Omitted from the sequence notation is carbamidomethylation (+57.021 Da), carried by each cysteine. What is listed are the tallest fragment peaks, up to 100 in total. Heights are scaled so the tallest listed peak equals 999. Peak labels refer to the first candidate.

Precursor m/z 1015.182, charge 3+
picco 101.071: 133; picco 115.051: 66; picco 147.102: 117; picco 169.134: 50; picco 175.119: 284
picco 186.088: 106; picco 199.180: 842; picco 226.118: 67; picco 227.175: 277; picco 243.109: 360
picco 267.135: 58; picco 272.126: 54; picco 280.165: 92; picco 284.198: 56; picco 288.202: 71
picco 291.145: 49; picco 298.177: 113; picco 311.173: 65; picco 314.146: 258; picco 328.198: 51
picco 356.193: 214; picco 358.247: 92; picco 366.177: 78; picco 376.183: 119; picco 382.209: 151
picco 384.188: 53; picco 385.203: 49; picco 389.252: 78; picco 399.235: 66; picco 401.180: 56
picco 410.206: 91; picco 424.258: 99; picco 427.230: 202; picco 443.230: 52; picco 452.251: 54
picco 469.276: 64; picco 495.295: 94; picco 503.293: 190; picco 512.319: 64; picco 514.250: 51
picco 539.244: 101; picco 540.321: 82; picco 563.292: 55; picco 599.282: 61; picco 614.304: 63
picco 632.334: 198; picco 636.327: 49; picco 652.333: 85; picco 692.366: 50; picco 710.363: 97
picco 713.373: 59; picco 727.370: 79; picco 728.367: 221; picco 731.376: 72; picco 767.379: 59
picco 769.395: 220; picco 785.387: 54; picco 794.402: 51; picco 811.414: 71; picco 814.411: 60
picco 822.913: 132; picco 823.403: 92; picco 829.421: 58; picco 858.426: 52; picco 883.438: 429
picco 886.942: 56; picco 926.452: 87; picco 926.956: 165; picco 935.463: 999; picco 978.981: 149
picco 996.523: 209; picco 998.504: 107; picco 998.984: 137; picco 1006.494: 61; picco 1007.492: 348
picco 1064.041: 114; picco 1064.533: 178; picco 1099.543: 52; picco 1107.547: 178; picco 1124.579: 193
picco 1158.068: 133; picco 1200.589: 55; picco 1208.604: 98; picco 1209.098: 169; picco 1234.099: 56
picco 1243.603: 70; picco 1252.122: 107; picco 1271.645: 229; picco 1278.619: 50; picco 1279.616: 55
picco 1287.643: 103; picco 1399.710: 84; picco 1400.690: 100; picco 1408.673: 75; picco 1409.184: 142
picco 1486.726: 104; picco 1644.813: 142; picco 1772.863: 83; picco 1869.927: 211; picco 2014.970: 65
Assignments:
m/z 175.119: y1 +R
m/z 288.202: y2 +L
m/z 389.252: y3 +T
m/z 503.293: y4 +N
m/z 632.334: y5 +E
m/z 769.395: y6 +H
m/z 385.203: y6++
m/z 883.438: y7 +N
m/z 996.523: y8 +I
m/z 1124.579: y9 +Q
m/z 1271.645: y10 +F
m/z 636.327: y10++
m/z 1399.710: y11 +Q
m/z 1486.726: y12 +S
m/z 794.402: y13++ +T
m/z 1644.813: y14 +G
m/z 822.913: y14++
m/z 858.426: y15++ +A
m/z 1772.863: y16 +G
m/z 886.942: y16++
m/z 1869.927: y17 +P
m/z 935.463: y17++
m/z 978.981: y18++ +S
m/z 1007.492: y19++ +G
m/z 1064.041: y20++ +L
m/z 1107.547: y21++ +S
m/z 1158.068: y22++ +T
m/z 1208.604: y23++ +T
m/z 1252.122: y24++ +S
m/z 1287.643: y25++ +A
m/z 1408.673: y28++ +GGQ
m/z 227.175: b2 +LI
m/z 284.198: b3 +G
m/z 469.276: b5 +GQ
m/z 540.321: b6 +A
m/z 785.387: y13-H2O++
m/z 814.411: y14-NH3++
m/z 926.452: y17-H2O++
m/z 926.956: y17-NH3++
m/z 998.504: y19-H2O++
m/z 998.984: y19-NH3++
m/z 1243.603: y24-NH3++
m/z 1278.619: y25-H2O++
m/z 452.251: b5-NH3
m/z 199.180: a2
m/z 512.319: a6
m/z 115.051: internal-GG
m/z 186.088: internal-GQ
m/z 226.118: internal-PGA
m/z 243.109: internal-GGQ
m/z 314.146: internal-GGQA
m/z 356.193: internal-QIN
m/z 384.188: internal-PGAGT
m/z 101.071: imm(Q)
m/z 1209.098: y23++ isotope
m/z 1409.184: y28++ isotope
Candidates, best first:
- LIGGQASTTSLGSPGAGTSQFQINHENTLR via the M+1 peak, 90%
Modifications: none; Calculated monoisotopic mass: 3041.5166 Da; Protein's organism: Chlamydomonas reinhardtii; Measured neutral mass: 3042.524 Da (M+1 peak); Order taken from the database: G4-Q5

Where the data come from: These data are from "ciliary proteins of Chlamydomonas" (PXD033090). The analysed material came from Chlamydomonas reinhardtii. Conditions of this sample: strain: 21gr (CC-1690, mt+); genotype: wild type; material: cilia. The proteins were cleaved with trypsin. Mass spectrometer Q Exactive HF, fragmentation HCD.